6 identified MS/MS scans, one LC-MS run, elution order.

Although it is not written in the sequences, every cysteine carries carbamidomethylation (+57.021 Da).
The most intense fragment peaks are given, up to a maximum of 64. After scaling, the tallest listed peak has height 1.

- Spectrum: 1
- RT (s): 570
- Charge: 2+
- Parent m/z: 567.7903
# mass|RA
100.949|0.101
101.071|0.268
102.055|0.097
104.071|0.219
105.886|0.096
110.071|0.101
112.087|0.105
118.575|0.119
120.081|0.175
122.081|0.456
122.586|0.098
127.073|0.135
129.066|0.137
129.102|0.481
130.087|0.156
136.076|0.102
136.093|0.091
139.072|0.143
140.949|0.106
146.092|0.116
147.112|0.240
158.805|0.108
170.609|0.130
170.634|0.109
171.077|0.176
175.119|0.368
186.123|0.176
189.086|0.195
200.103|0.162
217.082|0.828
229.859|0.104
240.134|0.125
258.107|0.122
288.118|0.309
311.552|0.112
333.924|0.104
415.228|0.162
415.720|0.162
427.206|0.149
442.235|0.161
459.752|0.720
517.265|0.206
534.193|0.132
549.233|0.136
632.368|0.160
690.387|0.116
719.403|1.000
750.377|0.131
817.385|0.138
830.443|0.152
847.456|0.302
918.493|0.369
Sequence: TDAQSESLRK (prob. 99%)
Modified residues: none
Bond coverage: 6 of 9
Fragment ions: 719.403: y6 | 217.082: b2 | 459.752: y8(2+) | 129.102: y1-18 | 918.493: y8 | 288.118: b3 | 847.456: y7 | 101.071: immonium Q | 147.112: y1 | 517.265: y9(2+) | 189.086: a2 | 200.103: AQ internal | 415.228: y7-18(2+) | 415.720: y7-17(2+) | 632.368: y5 | 130.087: y1-17 | 830.443: y7-17 | 112.087: immonium R-17 | 102.055: immonium E

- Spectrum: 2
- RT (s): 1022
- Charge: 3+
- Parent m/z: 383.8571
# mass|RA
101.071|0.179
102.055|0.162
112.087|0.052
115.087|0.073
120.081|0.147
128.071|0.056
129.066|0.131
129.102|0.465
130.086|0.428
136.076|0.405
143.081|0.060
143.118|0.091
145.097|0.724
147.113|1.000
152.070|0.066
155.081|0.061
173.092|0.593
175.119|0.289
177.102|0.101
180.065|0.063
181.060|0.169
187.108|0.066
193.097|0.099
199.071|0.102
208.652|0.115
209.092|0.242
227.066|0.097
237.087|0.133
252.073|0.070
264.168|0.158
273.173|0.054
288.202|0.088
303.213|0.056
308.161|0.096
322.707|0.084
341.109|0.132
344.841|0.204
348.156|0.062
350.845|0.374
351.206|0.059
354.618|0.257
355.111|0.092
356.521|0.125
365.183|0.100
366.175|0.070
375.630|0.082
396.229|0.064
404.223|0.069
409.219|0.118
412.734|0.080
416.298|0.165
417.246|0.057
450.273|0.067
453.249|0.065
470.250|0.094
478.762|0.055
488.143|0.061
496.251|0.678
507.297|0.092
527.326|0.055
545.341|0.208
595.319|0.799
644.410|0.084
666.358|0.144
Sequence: EDNM(+15.99)VEIRK (prob. 99%)
Modified residues: oxidation on M4
Bond coverage: 7 of 8
Protein: Importin subunit alpha (AXG93_154s1720, A0A176VIB3)
Fragment ions: 147.113: y1 | 129.102: y1-18 | 130.086: y1-17 | 545.341: y4 | 416.298: y3 | 102.055: a1 | 264.168: y4-18(2+) | 341.109: b3-18 | 208.652: y3(2+) | 227.066: b2-18 | 322.707: y5(2+) | 644.410: y5 | 453.249: y7(2+) | 396.229: y6(2+) | 488.143: b4-18 | 303.213: y2 | 527.326: y4-18 | 273.173: y4(2+) | 112.087: immonium R-17

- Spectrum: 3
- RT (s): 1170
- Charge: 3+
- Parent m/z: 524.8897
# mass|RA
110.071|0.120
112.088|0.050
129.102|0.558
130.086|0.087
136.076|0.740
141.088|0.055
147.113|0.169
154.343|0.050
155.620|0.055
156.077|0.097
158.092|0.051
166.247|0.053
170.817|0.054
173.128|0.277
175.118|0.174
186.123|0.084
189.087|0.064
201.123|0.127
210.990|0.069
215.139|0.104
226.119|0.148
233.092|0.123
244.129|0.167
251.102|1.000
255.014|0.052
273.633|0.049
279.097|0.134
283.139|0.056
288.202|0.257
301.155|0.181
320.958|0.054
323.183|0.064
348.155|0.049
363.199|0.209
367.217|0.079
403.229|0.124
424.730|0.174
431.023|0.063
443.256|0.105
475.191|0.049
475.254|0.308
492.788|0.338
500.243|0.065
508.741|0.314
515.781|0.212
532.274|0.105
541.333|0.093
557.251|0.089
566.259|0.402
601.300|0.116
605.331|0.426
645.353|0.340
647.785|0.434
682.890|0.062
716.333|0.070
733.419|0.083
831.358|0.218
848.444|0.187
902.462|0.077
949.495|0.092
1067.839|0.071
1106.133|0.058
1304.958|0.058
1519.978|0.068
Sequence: DYYDGKDDTHTSR (prob. 99%)
Modified residues: none
Bond coverage: 8 of 12
Protein: Uncharacterized protein (AXG93_3822s1180, A0A176WMF6)
Fragment ions: 251.102: a2 | 136.076: immonium Y | 647.785: y11(2+) | 566.259: y10(2+) | 508.741: y9(2+) | 831.358: y7 | 363.199: y3 | 301.155: y5(2+) | 175.118: y1 | 244.129: KD internal | 279.097: b2 | 110.071: immonium H | 601.300: y5 | 557.251: y10-18(2+) | 186.123: GK internal | 716.333: y6 | 189.087: TS internal | 158.092: y1-17 | 112.088: immonium R-17

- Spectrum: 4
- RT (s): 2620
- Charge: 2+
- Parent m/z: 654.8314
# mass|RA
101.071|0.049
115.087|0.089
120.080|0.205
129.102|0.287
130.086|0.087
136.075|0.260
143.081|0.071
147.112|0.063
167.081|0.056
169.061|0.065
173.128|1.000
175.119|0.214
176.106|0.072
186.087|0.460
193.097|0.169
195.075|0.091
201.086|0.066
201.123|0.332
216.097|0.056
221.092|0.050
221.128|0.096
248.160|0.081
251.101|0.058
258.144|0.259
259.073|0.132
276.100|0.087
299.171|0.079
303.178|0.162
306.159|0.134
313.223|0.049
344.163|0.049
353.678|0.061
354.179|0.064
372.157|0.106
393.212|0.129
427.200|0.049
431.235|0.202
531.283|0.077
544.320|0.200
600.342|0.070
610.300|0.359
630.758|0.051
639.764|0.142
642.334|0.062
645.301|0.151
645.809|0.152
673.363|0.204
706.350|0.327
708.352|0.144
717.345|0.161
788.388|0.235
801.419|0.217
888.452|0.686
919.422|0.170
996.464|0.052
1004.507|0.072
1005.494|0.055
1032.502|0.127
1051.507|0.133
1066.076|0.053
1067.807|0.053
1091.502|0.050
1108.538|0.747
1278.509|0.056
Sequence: SIGYSQEIQQR (prob. 99%)
Modified residues: none
Bond coverage: 9 of 10
Protein: Uncharacterized protein (AXG93_1774s1500, A0A176W1V1)
Fragment ions: 173.128: a2 | 1108.538: y9 | 888.452: y7 | 201.123: b2 | 136.075: immonium Y | 258.144: b3 | 801.419: y6 | 175.119: y1 | 673.363: y5 | 431.235: y3 | 544.320: y4 | 193.097: GY-28 internal | 303.178: y2 | 1051.507: y8 | 251.101: YS internal | 216.097: SQ internal | 221.092: GY internal | 1091.502: y9-17 | 101.071: immonium Q

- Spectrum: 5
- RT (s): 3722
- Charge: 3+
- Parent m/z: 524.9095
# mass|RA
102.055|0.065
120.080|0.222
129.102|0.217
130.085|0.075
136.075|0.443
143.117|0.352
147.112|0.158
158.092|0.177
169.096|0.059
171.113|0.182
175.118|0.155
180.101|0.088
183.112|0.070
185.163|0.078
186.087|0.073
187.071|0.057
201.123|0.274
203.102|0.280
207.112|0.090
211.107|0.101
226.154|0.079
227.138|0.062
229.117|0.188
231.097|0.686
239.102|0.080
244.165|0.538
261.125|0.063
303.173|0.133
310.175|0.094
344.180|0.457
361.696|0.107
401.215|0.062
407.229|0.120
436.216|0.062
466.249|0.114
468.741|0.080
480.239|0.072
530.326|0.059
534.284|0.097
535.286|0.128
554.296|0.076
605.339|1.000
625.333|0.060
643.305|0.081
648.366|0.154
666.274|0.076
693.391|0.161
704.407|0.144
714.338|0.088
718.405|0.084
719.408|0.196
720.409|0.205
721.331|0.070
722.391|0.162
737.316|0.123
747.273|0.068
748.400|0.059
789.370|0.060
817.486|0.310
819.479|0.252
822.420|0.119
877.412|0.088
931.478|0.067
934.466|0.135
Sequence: NACDKFDPAFYPK (prob. 99%)
Modified residues: only the fixed ones
Bond coverage: 7 of 12
Protein: coproporphyrinogen oxidase (AXG93_1615s1590, A0A176VWI0)
Fragment ions: 244.165: y2 | 136.075: immonium Y | 120.080: immonium F | 129.102: y1-18 | 158.092: a2 | 722.391: y6 | 147.112: y1 | 407.229: y3 | 361.696: y6(2+) | 226.154: y2-18 | 554.296: y4 | 130.085: y1-17 | 186.087: b2 | 721.331: y12-17(2+) | 227.138: y2-17 | 625.333: y5
Probably mixed in: TELVPAYVR (2+), giving 175.118: y1 | 231.097: b2 | 344.180: b3 | 605.339: y5 | 704.407: y6 | 817.486: y7

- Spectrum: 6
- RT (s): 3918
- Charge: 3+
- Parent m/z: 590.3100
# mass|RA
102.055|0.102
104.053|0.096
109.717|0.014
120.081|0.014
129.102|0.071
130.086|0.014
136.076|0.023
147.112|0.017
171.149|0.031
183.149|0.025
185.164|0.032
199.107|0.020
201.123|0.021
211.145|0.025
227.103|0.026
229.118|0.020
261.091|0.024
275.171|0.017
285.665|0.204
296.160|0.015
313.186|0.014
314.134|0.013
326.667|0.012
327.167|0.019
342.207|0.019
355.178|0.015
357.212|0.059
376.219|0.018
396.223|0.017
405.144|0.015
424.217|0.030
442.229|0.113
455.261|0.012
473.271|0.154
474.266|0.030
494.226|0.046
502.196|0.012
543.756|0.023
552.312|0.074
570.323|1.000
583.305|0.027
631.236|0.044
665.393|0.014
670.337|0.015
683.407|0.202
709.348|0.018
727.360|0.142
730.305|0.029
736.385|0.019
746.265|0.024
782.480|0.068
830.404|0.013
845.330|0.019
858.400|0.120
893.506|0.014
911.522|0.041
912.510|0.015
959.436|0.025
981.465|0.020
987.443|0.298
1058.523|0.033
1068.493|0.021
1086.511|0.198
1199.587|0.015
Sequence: KIDPESGMEVLPPTGAK (prob. 99%)
Modified residues: none
Bond coverage: 12 of 16
Protein: Lipoxygenase (AXG93_2381s1250, A0A176VNA9)
Fragment ions: 570.323: y6 | 987.443: b9 | 285.665: y6(2+) | 683.407: y7 | 1086.511: b10 | 473.271: y5 | 727.360: b7 | 858.400: b8 | 102.055: immonium E | 104.053: immonium M | 552.312: y6-18 | 129.102: y1-18 | 782.480: y8 | 357.212: b3 | 494.226: b9(2+) | 631.236: PESGME internal | 911.522: y9 | 1058.523: a10 | 424.217: PPTGA internal | 583.305: b5 | 227.103: PE internal | 183.149: LP-28 internal | 211.145: LP internal | 261.091: ME internal | 543.756: b10(2+) | 201.123: y2-17 | 1068.493: b10-18 | 229.118: ID internal | 199.107: PT internal | 327.167: PTGA internal | 342.207: y7(2+) | 376.219: y4 | 709.348: b7-18 | 147.112: y1 | 275.171: y3 | 1199.587: b11 | 670.337: b6 | 405.144: ESGM internal | 296.160: PPT internal | 355.178: b7-18(2+) | 893.506: y9-18 | 665.393: y7-18 | 130.086: y1-17 | 830.404: a8 | 314.134: PES internal | 455.261: y5-18 | 326.667: b6-18(2+) | 502.196: PESGM internal

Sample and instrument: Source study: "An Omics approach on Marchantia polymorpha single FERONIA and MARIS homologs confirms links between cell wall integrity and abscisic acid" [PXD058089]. The sample is from Marchantia polymorpha. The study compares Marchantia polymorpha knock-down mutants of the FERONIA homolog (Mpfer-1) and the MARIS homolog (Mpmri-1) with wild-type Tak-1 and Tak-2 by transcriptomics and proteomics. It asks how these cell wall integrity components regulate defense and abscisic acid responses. Experimental condition: run type: fraction series; material: thallus with rhizoids; pooled conditions: Tak-1, Tak-2, Mpfer-1, Mpmri-1; extract: strong cation exchange fractionation; fraction: SCX fraction 6. Digestion enzyme: trypsin. For these measurements the instrument was Q Exactive Plus and fragmentation was done by HCD.